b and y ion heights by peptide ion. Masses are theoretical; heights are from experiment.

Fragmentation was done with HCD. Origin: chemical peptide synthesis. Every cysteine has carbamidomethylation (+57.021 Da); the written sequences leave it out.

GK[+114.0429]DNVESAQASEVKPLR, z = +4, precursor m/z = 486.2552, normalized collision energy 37
175.119 = 26.00 y1
257.179 = 2.00 y4++
288.203 = 3.00 y2
300.167 = 9.00 b2
306.713 = 6.00 y5++
371.235 = 3.00 y6++
385.256 = 100.00 y3
414.751 = 24.00 y7++
415.194 = 16.00 b3
450.269 = 30.00 y8++
513.351 = 56.01 y4
529.237 = 23.00 b4
549.817 = 16.00 y10++
593.333 = 24.00 y11++
612.419 = 60.01 y5
628.305 = 27.00 b5
657.854 = 6.00 y12++
741.462 = 36.01 y6
757.348 = 3.00 b6
828.494 = 100.00 y7
899.531 = 93.99 y8
1027.589 = 15.00 y9
1098.627 = 4.00 y10
1185.659 = 2.00 y11

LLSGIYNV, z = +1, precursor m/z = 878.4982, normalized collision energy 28
227.175 = 100.00 b2
232.129 = 60.01 y2
314.207 = 18.99 b3
371.229 = 29.00 b4
395.193 = 20.00 y3
484.313 = 20.00 b5
647.376 = 47.00 b6
652.330 = 60.99 y6
761.419 = 23.00 b7

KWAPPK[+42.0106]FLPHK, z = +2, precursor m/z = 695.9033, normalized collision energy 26
147.113 = 9.00 y1
284.172 = 3.00 y2
315.182 = 15.00 b2
381.224 = 26.00 y3
386.219 = 45.00 b3
494.309 = 9.00 y4
503.298 = 47.00 y8++
538.816 = 10.00 y9++
622.851 = 11.00 b10++
631.856 = 13.00 y10++
897.498 = 2.00 b7
908.535 = 12.00 y7
1005.588 = 100.00 y8
1010.582 = 16.00 b8
1076.625 = 54.00 y9
1244.694 = 3.00 b10
1262.704 = 18.01 y10

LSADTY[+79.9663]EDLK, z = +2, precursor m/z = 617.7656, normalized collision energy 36
147.113 = 60.99 y1
201.123 = 62.99 b2
260.197 = 100.00 y2
375.224 = 45.00 y3
504.266 = 36.01 y4
747.296 = 48.00 y5
848.344 = 81.98 y6
963.371 = 89.99 y7
1034.408 = 79.98 y8
1121.440 = 74.02 y9

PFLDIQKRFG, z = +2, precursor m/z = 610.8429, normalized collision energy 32
223.108 = 2.00 y2
245.128 = 58.98 b2
358.213 = 11.00 b3
374.727 = 4.00 y6++
379.209 = 11.00 y3
432.240 = 8.00 y7++
473.239 = 26.00 b4
488.782 = 25.00 y8++
499.793 = 5.00 b8++
507.304 = 15.00 y4
562.317 = 37.99 y9++
573.327 = 2.00 b9++
586.324 = 2.00 b5
635.362 = 29.00 y5
714.382 = 2.00 b6
748.446 = 45.00 y6
842.477 = 1.00 b7
863.473 = 71.00 y7
976.557 = 100.00 y8
1123.626 = 41.99 y9

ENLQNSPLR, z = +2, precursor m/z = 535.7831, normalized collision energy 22
175.119 = 15.00 y1
244.093 = 32.01 b2
288.203 = 4.00 y2
357.177 = 15.00 b3
357.698 = 14.00 y6++
385.256 = 62.99 y3
414.240 = 25.00 y7++
471.262 = 4.00 y8++
472.288 = 62.01 y4
485.235 = 7.00 b4
586.331 = 100.00 y5
599.278 = 6.00 b5
686.310 = 4.00 b6
714.389 = 66.02 y6
827.473 = 34.01 y7

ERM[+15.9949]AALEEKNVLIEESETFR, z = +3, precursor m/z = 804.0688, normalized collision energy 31
175.119 = 6.00 y1
286.151 = 3.00 b2
322.187 = 2.00 y2
423.235 = 8.00 y3
433.186 = 2.00 b3
473.719 = 1.00 b8++
504.223 = 4.00 b4
537.766 = 8.00 b9++
552.278 = 6.00 y4
575.261 = 11.00 b5
594.788 = 40.99 b10++
639.310 = 23.00 y5
644.322 = 37.99 b11++
688.345 = 23.00 b6
700.864 = 20.00 b12++
732.888 = 7.00 y12++
757.406 = 9.00 b13++
768.352 = 32.01 y6
797.410 = 3.00 y13++
817.387 = 29.00 b7
821.927 = 3.00 b14++
886.448 = 2.00 b15++
897.395 = 81.98 y7
946.430 = 37.01 b8
1010.479 = 100.00 y8
1074.525 = 13.00 b9
1123.563 = 79.98 y9
1188.568 = 2.00 b10
1222.631 = 24.00 y10
1336.674 = 22.00 y11

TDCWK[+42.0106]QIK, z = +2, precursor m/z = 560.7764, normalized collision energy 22
147.113 = 27.00 y1
217.082 = 33.01 b2
260.197 = 11.00 y2
377.113 = 21.00 b3
388.255 = 18.01 y3
452.739 = 100.00 y6++
510.253 = 17.00 y7++
558.361 = 35.01 y4
563.192 = 5.00 b4
733.297 = 10.00 b5
744.440 = 43.99 y5
861.356 = 6.00 b6
904.471 = 56.01 y6
974.440 = 17.00 b7
1019.498 = 7.00 y7

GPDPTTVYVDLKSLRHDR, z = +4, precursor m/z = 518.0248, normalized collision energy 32
155.081 = 29.00 b2
175.119 = 28.00 y1
270.108 = 50.98 b3
290.146 = 2.00 y2
342.205 = 12.00 y8+++
367.161 = 2.00 b4
380.548 = 4.00 y9+++
392.215 = 8.00 y6++
413.570 = 7.00 y10+++
427.205 = 2.00 y3
456.262 = 13.00 y7++
467.925 = 14.00 y11+++
500.948 = 5.00 y12+++
512.804 = 36.01 y8++
534.630 = 4.00 y13+++
568.313 = 5.00 y14+++
569.257 = 8.00 b6
570.318 = 60.99 y9++
600.664 = 49.00 y15+++
619.852 = 52.98 y10++
639.006 = 8.00 y16+++
668.325 = 9.00 b7
701.383 = 100.00 y11++
750.918 = 31.01 y12++
801.442 = 48.00 y13++
831.388 = 3.00 b8
851.965 = 27.00 y14++